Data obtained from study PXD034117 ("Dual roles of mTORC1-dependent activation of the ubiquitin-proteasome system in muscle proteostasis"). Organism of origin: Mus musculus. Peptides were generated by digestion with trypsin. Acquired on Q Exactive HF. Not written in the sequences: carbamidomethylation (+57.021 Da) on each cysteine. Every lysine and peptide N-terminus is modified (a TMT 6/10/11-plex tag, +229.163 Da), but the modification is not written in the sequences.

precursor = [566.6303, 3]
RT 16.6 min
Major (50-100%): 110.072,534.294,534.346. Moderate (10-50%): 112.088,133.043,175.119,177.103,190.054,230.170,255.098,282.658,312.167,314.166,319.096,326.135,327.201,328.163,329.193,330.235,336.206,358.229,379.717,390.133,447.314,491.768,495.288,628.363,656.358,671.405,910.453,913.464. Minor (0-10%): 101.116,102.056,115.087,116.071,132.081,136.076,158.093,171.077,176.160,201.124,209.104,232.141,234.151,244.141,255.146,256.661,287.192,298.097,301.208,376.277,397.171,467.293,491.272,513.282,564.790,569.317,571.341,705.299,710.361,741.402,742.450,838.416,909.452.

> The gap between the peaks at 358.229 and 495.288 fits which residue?
Measured gap 137.059 versus residue mass 137.059: a match to histidine (H).

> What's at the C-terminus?
Arginine (R).

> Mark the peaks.
m/z 175.12: y1 +R
m/z 232.14: y2 +G
m/z 329.19: y3 +P
m/z 379.72: y7++
m/z 358.23: b1 +Q
m/z 495.29: b2 +H
m/z 328.16: b3++ +C
m/z 158.09: y1-NH3
m/z 312.17: y3-NH3
m/z 569.32: y5-NH3
m/z 741.40: y7-NH3
m/z 513.28: y10-H2O++
m/z 330.24: a1
m/z 467.29: a2
m/z 110.07: H immonium
m/z 112.09: R-NH3 immonium
m/z 133.04: C(cam) immonium
m/z 230.17: whole tag

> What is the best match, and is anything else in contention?
QHCVADTATRPGR
Certainty: secure, 99%
Could also be: none

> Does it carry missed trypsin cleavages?
There are none.

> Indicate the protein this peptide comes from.
Prolyl 3-hydroxylase 3 (P3h3, Q8CG70), residues 291 to 303.

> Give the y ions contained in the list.
y1, y2, y3 and y7.

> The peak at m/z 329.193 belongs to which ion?
Peak at m/z 329.193, assigned y3: the last 3 residues (PGR), charge 1+.